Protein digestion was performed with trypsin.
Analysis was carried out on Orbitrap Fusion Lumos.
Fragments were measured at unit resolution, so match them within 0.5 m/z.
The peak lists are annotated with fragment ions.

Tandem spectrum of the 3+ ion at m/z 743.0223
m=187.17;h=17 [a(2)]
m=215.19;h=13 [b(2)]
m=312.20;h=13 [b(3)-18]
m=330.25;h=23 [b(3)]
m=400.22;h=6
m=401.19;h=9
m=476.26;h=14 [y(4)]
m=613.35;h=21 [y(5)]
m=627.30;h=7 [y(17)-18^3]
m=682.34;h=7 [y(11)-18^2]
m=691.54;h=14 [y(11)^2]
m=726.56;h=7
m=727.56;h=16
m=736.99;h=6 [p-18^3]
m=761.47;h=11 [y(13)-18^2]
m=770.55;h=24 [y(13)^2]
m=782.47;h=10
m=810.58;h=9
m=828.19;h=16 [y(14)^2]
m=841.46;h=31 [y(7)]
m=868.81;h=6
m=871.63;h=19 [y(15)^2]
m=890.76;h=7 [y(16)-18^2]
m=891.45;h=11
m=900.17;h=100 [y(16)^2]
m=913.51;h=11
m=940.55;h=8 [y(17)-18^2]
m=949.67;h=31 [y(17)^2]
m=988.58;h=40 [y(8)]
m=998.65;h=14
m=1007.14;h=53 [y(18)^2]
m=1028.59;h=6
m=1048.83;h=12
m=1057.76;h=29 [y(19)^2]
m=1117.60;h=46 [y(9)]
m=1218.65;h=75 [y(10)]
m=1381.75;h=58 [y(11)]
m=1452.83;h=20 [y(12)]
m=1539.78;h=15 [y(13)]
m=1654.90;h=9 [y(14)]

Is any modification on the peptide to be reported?
None.

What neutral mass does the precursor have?
(m/z − 1.00728) × 3 = 2226.045 Da.

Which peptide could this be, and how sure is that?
{"ITDVGSDSAYTEFVEHSLTR": "99%"}

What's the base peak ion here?
The peak at m/z 900.17 belongs to y(16)^2, i.e. the last 16 residues (GSDSAYTEFVEHSLTR), charge 2+.